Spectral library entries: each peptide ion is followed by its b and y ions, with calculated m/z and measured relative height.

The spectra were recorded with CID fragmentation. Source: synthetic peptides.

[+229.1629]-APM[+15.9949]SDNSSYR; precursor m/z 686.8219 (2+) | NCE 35
(301.207 50) <b1>
(536.722 17) <y9^2>
(626.289 100) <y5>
(747.354 50) <b5>
(1072.436 50) <y9>

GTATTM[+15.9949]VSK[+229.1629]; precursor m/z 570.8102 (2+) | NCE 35
(230.114 3) <b3>
(331.161 4) <b4>
(355.209 3) <y4^2>
(376.276 39) <y1>
(405.733 6) <y5^2>
(432.209 4) <b5>
(456.257 24) <y6^2>
(463.308 100) <y2>
(491.776 28) <y7^2>
(542.299 5) <y8^2>
(579.244 3) <b6>
(678.313 36) <b7>
(709.412 21) <y4>
(765.345 10) <b8>
(810.459 18) <y5>
(911.507 3) <y6>

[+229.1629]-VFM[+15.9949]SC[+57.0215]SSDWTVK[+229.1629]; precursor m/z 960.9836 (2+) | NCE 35
(329.239 11) <b1>
(376.276 26) <y1>
(475.344 12) <y2>
(476.307 13) <b2>
(576.392 14) <y3>
(623.342 6) <b3>
(649.816 1) <y9^2>
(710.374 2) <b4>
(762.471 100) <y4>
(870.405 9) <b5>
(877.498 7) <y5>
(964.530 2) <y6>
(1044.469 2) <b7>
(1051.562 10) <y7>
(1159.496 52) <b8>
(1211.593 6) <y8>
(1298.625 15) <y9>
(1345.575 4) <b9>
(1445.660 3) <y10>
(1446.623 7) <b10>
(1545.692 7) <b11>
(1592.729 8) <y11>

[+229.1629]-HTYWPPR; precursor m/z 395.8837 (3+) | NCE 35
(136.589 15) <y2^2>
(175.119 8) <y1>
(184.118 1) <b1^2>
(185.116 8) <y3^2>
(234.642 6) <b2^2>
(272.172 8) <y2>
(278.156 12) <y4^2>
(316.174 30) <b3^2>
(359.687 4) <y5^2>
(367.229 19) <b1>
(369.224 100) <y3>
(409.213 28) <b4^2>
(410.211 19) <y6^2>
(457.740 3) <b5^2>
(468.277 21) <b2>
(506.266 5) <b6^2>
(555.304 86) <y4>
(631.340 33) <b3>
(718.367 2) <y5>
(817.419 3) <b4>

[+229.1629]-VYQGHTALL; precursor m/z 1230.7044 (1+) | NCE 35
(492.302 5) <b2>
(611.351 1) <y6>
(620.361 15) <b3>
(677.382 12) <b4>
(739.410 1) <y7>
(814.441 27) <b5>
(902.473 12) <y8>
(915.489 31) <b6>
(986.526 61) <b7>
(1099.610 100) <b8>

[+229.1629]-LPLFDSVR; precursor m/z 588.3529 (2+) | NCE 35
(175.119 5) <y1>
(343.254 49) <b1>
(361.219 66) <y3>
(440.307 1) <b2>
(476.246 2) <y4>
(553.391 8) <b3>
(623.315 2) <y5>
(700.460 5) <b4>
(736.399 1) <y6>
(815.486 73) <b5>
(833.452 100) <y7>
(902.518 9) <b6>
(1001.587 9) <b7>

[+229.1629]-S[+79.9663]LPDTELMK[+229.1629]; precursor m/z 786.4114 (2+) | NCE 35
(376.276 16) <y1>
(397.169 18) <b1>
(507.316 12) <y2>
(510.253 6) <b2>
(531.789 2) <y7^2>
(588.331 4) <y8^2>
(607.305 2) <b3>
(620.400 19) <y3>
(722.332 33) <b4>
(749.443 12) <y4>
(823.380 1) <b5>
(850.491 57) <y5>
(952.423 6) <b6>
(965.518 2) <y6>
(1062.570 100) <y7>
(1065.507 4) <b7>
(1175.654 28) <y8>
(1196.547 7) <b8>